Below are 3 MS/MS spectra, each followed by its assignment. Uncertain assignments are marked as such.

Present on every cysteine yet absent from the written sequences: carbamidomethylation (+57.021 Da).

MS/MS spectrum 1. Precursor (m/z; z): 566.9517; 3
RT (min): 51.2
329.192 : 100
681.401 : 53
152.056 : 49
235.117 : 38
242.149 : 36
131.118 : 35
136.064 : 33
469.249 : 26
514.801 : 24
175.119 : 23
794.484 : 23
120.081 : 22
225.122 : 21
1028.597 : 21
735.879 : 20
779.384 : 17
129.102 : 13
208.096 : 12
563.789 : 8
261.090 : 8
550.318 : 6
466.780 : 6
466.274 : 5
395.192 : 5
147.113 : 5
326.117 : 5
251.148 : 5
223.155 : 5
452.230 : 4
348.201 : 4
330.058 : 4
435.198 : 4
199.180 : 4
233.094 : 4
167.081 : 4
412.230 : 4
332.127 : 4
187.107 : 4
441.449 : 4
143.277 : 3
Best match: LQMEAPHIIVGT(ph)PGR
Probability correct: 99%
Explained intensity: 66%
Cleavages seen: 5 of 14
Taxon: Homo sapiens
Assigned peaks: 175.119: y1+, 223.155: int(HI-CO), 225.122: b2-NH3+, 233.094: int(ME-CO), 235.117: int(PH), 242.149: b2+, 251.148: int(HI), 261.090: int(ME), 329.192: y3+, 332.127: int(MEA), 348.201: int(PHI), 395.192: b7-H2O++, 412.230: y4-H3PO4+, 435.198: int(EAPH), 466.274: y9-H3PO4++, 469.249: y5-H3PO4+, 514.801: y10-H3PO4++, 550.318: y11-H3PO4++, 563.789: y10++, 681.401: y7-H3PO4+, 779.384: y7+, 794.484: y8-H3PO4+, 1028.597: y10-H3PO4+

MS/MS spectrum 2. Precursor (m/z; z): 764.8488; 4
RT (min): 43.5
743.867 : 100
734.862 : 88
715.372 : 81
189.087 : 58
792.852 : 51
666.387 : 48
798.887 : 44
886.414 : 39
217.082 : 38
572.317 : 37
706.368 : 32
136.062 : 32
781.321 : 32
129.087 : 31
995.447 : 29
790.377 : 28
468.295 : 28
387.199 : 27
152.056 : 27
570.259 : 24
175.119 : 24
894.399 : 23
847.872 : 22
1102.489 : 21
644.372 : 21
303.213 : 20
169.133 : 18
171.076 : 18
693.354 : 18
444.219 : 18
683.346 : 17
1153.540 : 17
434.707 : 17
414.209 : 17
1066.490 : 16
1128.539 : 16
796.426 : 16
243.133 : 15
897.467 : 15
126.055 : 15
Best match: SEPVKEESSELEQPFAQDTS(ph)SVGPDRK
Probability correct: 40%
Competing matches: SEPVKEESSELEQPFAQDTSS(ph)VGPDRK [25%]; SEPVKEESSELEQPFAQDT(ph)SSVGPDRK [20%]
These differ only in where the modification sits.
Assigned peaks, taking the likeliest candidate: 189.087: a2+, 217.082: b2+, 303.213: y2+, 434.707: b8-H2O++, 572.317: y5+, 743.867: y14-H3PO4++, 792.852: y14++, 847.872: y15-H2O++, 886.414: b8+, 1066.490: b19++, 1102.489: b10+

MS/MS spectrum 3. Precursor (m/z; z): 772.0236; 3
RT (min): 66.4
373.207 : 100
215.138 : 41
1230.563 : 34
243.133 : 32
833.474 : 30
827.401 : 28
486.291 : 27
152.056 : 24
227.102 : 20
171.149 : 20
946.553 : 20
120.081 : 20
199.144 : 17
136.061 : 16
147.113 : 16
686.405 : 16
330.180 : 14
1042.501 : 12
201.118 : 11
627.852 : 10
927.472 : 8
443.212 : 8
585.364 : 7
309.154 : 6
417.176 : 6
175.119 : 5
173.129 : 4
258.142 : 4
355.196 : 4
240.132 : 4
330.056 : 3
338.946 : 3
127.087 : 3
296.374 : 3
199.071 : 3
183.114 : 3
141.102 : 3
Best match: IEEAMDGSET(ph)PQLFTVLPEK
Probability correct: 95%
Explained intensity: 61%
Cleavages seen: 9 of 19
Taxon: Homo sapiens
Assigned peaks: 120.081: Imm-F, 147.113: y1+, 215.138: a2+, 227.102: int(PE), 243.133: b2+, 258.142: y2-H2O+, 355.196: y3-H2O+, 373.207: y3+, 443.212: b4+, 486.291: y4+, 585.364: y5+, 627.852: y11-H3PO4++, 686.405: y6+, 833.474: y7+, 946.553: y8+

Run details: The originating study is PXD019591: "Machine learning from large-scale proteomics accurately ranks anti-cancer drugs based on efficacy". Biological source: Homo sapiens. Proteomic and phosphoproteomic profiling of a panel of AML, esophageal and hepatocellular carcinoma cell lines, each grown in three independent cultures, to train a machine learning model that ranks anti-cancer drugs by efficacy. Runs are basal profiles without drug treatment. Protease for the digest: trypsin. The measurements were made on Q Exactive Plus.